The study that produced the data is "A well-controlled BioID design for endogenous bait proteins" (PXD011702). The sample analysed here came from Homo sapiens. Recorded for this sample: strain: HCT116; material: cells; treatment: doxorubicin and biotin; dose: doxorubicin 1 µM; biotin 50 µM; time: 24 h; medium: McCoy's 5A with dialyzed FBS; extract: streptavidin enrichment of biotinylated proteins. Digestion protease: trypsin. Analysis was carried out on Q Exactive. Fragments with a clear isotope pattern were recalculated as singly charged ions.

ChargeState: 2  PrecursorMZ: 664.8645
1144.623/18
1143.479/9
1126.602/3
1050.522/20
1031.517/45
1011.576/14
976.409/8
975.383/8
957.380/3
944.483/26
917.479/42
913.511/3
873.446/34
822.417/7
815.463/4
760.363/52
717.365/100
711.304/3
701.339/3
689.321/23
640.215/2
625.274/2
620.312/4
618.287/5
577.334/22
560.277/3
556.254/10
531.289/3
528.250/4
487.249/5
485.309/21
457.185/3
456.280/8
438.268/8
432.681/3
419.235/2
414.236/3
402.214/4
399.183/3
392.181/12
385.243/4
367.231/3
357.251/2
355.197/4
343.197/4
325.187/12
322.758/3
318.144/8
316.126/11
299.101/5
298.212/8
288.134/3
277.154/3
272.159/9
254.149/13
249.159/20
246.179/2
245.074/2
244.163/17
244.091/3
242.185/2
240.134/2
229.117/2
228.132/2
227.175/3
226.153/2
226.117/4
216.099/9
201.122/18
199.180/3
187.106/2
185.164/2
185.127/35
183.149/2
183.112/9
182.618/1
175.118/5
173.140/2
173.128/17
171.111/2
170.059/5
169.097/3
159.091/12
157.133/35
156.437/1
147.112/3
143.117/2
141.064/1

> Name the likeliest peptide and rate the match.
  AILSAIAAMNEPK | 99%

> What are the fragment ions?
147.112 y1; 157.133 a2; 185.127 b2; 226.153 y2-H2O; 244.163 y2; 254.149 int(LSA-H2O); 272.159 int(LSA); 298.212 b3; 343.197 int(SAIA); 355.197 y3-H2O; 357.251 a4; 367.231 b4-H2O; 385.243 b4; 438.268 b5-H2O; 456.280 b5; 487.249 y4; 618.287 y5; 689.321 y6; 760.363 y7; 873.446 y8; 944.483 y9; 1031.517 y10; 1126.602 y11-H2O

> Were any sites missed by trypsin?
Missed cleavages: none.

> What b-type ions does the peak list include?
b2, b3, b4 and b5.

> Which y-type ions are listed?
y1, y2, y4, y5, y6, y7, y8, y9 and y10.